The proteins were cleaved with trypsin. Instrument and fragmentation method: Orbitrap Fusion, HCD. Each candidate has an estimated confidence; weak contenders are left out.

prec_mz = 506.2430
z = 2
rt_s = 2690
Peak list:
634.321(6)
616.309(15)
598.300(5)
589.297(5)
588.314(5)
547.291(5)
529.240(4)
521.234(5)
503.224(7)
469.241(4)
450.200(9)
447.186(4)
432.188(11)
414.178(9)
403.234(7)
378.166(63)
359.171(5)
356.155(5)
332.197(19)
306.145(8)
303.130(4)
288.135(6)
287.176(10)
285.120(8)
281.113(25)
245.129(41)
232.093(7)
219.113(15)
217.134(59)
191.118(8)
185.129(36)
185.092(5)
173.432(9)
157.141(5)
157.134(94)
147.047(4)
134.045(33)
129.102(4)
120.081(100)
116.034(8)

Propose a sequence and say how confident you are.
  AIFASGSPFD [firm]

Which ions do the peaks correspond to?
y1-H2O 116.034 | Imm-F 120.081 | y1 134.045 | a2 157.134 | internal SP 185.092 | b2 185.129 | internal FA-CO 191.118 | internal PF-CO 217.134 | internal FA 219.113 | internal SGS 232.093 | internal PF 245.129 | y2 281.113 | internal FAS-H2O 288.135 | internal ASGS 303.130 | internal FAS 306.145 | b3 332.197 | y3 378.166 | b4 403.234 | y4-H2O 447.186 | b6 547.291 | b7-H2O 616.309 | b7 634.321

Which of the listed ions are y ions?
y1, y2 and y3.

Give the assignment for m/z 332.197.
The peak at m/z 332.197 is the ion b3, which here means the first 3 residues (AIF), charge 1+.

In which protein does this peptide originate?
Malic enzyme (BVRB_9g224840, A0A0J8B665, Beta vulgaris), residues 517 to 526; the same sequence is also encoded elsewhere (other genes: 1).

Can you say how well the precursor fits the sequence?
We calculate m/z 506.2427, so the error is +0.5 ppm.